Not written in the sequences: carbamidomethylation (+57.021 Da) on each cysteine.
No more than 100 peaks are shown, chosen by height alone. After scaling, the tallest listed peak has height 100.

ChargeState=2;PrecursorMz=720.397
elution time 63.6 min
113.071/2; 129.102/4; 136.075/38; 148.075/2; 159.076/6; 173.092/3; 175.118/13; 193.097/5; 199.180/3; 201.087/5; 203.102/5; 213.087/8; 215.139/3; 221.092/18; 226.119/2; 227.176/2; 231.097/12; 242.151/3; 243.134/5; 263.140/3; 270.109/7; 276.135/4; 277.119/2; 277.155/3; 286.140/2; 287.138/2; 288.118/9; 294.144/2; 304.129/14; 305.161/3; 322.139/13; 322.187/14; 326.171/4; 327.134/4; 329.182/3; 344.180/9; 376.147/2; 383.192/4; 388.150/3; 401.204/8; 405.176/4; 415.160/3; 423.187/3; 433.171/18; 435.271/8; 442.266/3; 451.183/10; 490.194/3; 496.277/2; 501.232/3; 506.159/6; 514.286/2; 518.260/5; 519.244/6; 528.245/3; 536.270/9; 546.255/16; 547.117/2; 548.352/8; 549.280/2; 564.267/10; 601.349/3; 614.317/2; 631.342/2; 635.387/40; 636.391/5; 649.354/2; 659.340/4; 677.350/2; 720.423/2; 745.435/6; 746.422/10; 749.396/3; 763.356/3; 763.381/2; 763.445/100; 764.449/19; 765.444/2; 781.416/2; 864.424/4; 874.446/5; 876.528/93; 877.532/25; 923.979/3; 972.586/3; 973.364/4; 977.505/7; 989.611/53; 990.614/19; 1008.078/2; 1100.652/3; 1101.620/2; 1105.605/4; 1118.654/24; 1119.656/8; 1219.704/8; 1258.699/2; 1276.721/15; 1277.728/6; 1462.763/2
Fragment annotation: y1 +R = 175.12, y2 +F = 322.19, y3 +I = 435.27, y4 +L = 548.35, y5 +S = 635.39, y6 +Q = 763.45, y7 +I = 876.53, y8 +L = 989.61, y9 +E = 1118.65, y10 +T = 1219.70, y11 +G = 1276.72, b2 +YG = 221.09, b3 +T = 322.14, b4 +E = 451.18, b5 +L = 564.27, b6 +I = 677.35, y2-NH3 = 305.16, y6-H2O = 745.44, y6-NH3 = 746.42, y8-NH3 = 972.59, y9-H2O = 1100.65, y9-NH3 = 1101.62, y10-H2O 2+ = 601.35, b3-H2O = 304.13, b4-H2O = 433.17, b5-H2O = 546.26, b6-H2O = 659.34, a2 = 193.10, a3 = 294.14, a4 = 423.19, a5 = 536.27, a6 = 649.35, int. GT = 159.08, int. LI-CO = 199.18, int. TE-CO = 203.10, int. TE-H2O = 213.09, int. EL-CO = 215.14, int. LI = 227.18, int. TE = 231.10, int. IQ = 242.15, int. EL = 243.13, int. GTE-H2O = 270.11, int. GTE = 288.12, int. TEL-H2O = 326.17, int. IQS = 329.18, int. TEL = 344.18, int. GTEL = 401.20, int. LIQS = 442.27, imm Y = 136.08, y5 M+1 = 636.39, y6 M+1 = 764.45, y7 M+1 = 877.53, y8 M+1 = 990.61, y9 M+1 = 1119.66, y11 M+1 = 1277.73
Possible identities:
1. YGTELIQSLIFR, 99%
Elemental formula: C67H106N16O19 | Intensity explained: 84% | Cleavages seen: 11 of 11 | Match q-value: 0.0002 | Neutral mass: 1438.779 Da

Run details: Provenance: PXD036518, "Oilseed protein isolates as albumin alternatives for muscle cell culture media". Alkaline extraction (pH 12.5), acid precipitation (pH 4.5), resolubilization at pH 7.2, 3 kDa ultrafiltration; DTT/IAA, S-trap trypsin digestion; nanoLC C18 100-min gradient, Orbitrap Exploris 480 DDA. Experimental condition: organism: Brassica napus; material: rapeseed protein isolate; extract: alkaline extraction, acid precipitation, soluble at pH 7.2, ultrafiltration 3 kDa. Proteins were digested with trypsin. Instrument and fragmentation method: Orbitrap Exploris 480, HCD.